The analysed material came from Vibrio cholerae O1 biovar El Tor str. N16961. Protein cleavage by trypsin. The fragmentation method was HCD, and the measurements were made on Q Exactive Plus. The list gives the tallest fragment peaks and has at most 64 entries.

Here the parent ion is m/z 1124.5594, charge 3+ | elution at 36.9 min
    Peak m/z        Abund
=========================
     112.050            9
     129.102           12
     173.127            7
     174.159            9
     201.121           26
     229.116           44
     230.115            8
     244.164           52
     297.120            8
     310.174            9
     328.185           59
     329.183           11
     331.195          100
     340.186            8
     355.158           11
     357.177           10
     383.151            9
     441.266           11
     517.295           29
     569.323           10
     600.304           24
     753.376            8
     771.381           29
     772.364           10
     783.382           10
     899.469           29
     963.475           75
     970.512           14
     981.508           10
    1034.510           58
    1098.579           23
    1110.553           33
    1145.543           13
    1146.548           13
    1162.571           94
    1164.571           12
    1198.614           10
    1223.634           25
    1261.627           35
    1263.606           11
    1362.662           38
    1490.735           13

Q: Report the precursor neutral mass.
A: 3370.656 Da [(m/z − 1.00728) × 3].

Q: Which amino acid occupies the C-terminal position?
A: Lysine (K).

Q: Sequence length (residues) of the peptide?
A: Its length is 32 residues.

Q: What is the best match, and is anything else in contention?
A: EVVLQDSPLELGTNEEQGATVQAGM(ox)LESVSPK
Confidence: 0.99

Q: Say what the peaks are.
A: 331.195 -> y3; 1162.571 -> y11; 963.475 -> y9; 328.185 -> b3; 1034.510 -> y10; 244.164 -> y2; 229.116 -> b2; 1362.662 -> y13; 1261.627 -> y12; 1110.553 -> b10; 771.381 -> b7; 899.469 -> y9-CH4SO; 517.295 -> y5; 201.121 -> a2; 1223.634 -> b11; 970.512 -> y10-CH4SO; 1146.548 -> y11-NH3 13C; 1490.735 -> y15; 1145.543 -> y11-NH3; 129.102 -> y1-H2O; 441.266 -> b4; 569.323 -> b5; 981.508 -> b9; 310.174 -> b3-H2O; 753.376 -> b7-H2O; 340.186 -> internal-PLE

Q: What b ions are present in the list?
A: b2, b3, b4, b5, b7, b9, b10 and b11.